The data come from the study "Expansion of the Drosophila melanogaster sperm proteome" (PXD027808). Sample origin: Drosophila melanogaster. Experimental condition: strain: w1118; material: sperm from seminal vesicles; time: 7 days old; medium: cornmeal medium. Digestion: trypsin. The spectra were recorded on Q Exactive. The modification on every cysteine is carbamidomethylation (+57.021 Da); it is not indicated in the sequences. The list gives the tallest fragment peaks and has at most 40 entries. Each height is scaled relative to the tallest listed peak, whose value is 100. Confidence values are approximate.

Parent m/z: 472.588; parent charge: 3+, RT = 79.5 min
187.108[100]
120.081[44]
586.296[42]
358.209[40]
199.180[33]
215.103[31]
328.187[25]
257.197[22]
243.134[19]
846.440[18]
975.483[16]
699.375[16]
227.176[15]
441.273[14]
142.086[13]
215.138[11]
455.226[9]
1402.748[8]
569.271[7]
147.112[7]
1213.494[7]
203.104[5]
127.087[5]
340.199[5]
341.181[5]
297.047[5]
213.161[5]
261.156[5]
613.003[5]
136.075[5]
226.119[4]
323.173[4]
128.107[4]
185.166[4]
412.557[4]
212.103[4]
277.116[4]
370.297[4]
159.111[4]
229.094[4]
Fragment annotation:
147.112: y1
261.156: y2
358.209: y3
586.296: y5
699.375: y6
846.440: y7
975.483: y8
215.103: b2
328.187: b3
441.273: b4
340.199: y3-18
341.181: y3-17
455.226: y4-17
569.271: y5-17
187.108: a2
185.166: internal VI-28
199.180: internal II-28
212.103: internal NP
213.161: internal VI
215.138: internal IE-28
227.176: internal II
229.094: internal NN
243.134: internal IE
277.116: internal EF
120.081: imm. F
Putative peptide: DVIIEFLNNPNK (0.99)
PTMs: none; Chemical formula: C64H102N16O20; Calculated monoisotopic mass: 1414.7456 Da; Intensity explained: 83%; Backbone bonds with an ion: 9 of 11; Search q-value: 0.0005; Protein: Male fertility factor kl5 (kl-5, Q5LJN5); Protein's organism: Drosophila melanogaster